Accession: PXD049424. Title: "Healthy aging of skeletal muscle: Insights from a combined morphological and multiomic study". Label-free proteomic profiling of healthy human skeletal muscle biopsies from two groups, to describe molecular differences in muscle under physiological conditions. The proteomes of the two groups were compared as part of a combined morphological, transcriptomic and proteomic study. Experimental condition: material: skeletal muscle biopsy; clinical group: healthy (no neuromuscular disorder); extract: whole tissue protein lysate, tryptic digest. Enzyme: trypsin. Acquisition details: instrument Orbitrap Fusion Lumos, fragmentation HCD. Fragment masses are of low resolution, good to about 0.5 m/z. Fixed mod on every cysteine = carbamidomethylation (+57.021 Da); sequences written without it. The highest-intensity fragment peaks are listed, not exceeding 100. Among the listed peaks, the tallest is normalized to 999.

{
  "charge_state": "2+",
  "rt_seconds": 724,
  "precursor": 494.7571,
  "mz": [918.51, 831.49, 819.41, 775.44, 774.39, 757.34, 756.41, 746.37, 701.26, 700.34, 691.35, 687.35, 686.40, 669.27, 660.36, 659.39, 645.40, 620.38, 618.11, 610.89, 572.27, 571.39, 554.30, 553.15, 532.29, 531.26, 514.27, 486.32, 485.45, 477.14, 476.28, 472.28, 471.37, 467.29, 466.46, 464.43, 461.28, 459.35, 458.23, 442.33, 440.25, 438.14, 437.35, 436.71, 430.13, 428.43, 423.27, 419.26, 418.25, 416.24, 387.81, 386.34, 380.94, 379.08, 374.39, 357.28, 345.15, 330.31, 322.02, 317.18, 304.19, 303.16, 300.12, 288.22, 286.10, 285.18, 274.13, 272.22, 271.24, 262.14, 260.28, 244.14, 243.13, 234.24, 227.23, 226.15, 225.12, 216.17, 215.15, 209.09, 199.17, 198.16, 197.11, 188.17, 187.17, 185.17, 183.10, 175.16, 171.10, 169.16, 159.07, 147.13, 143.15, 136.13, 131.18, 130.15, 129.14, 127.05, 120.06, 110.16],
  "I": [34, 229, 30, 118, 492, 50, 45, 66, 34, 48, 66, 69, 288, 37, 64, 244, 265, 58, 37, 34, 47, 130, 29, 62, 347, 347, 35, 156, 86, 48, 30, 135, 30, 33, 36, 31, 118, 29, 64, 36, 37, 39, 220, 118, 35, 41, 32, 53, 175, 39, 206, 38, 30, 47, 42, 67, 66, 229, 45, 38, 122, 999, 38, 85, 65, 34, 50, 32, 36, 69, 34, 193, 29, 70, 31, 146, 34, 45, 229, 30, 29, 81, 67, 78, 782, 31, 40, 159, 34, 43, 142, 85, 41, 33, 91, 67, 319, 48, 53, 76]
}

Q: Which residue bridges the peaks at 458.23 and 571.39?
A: Gap: 113.16 | Match: leucine or isoleucine (L/I) | Residue mass: 113.08

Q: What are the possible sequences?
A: DVDKLDQR [near certain]

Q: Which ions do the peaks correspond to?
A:
y1 175.16
y2 303.16
y3 418.25
y4 531.26
y5 659.39
y6 774.39
y6^2 387.81
y7^2 437.35
b2 215.15
b4 458.23
b5 571.39
b6 686.40
y2-18 285.18
y4-17 514.27
y6-18 756.41
b2-18 197.11
b2-17 198.16
b4-18 440.25
a2 187.17
b3 or y5^2 330.31
y3 iso1 419.26
b5 iso1 572.27
y5 iso1 660.36
b6 iso1 687.35
y6 iso1 775.44

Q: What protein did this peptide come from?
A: Glycogen phosphorylase, muscle form (PYGM, P11217), residues 718 to 725.

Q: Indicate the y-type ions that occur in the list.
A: y1, y2, y3, y4, y5, y6 and y7.

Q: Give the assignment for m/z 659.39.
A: m/z 659.39: y5, the last 5 residues (KLDQR), charge 1+.